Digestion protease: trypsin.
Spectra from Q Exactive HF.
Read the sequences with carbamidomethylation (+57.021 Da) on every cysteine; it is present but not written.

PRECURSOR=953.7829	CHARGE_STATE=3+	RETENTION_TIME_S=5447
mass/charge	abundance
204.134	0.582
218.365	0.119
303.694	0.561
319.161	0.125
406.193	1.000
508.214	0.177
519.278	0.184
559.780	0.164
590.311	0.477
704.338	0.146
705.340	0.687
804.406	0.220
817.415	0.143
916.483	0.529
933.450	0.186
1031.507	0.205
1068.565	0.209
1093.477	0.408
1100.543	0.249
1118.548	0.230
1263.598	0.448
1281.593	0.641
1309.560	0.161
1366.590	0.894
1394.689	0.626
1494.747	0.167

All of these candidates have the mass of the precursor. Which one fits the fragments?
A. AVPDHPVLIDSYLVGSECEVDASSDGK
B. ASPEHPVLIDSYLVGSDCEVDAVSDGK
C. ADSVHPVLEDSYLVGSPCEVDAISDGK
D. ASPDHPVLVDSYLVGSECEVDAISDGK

Answer D: ASPDHPVLVDSYLVGSECEVDAISDGK. How many b and y ions does each candidate match? 3 for A, 3 for B, 9 for C and 20 for D.

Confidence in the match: 99%
Assignments: 204.134 y2, 319.161 y3, 406.193 y4, 508.214 b5, 519.278 y5, 559.780 b11++, 590.311 y6, 704.338 b7, 705.340 y7, 804.406 y8, 817.415 b8, 916.483 b9, 933.450 y9, 1031.507 b10, 1093.477 y10, 1100.543 b11-H2O, 1118.548 b11, 1263.598 b12-H2O, 1281.593 b12, 1309.560 y12, 1366.590 y13, 1394.689 b13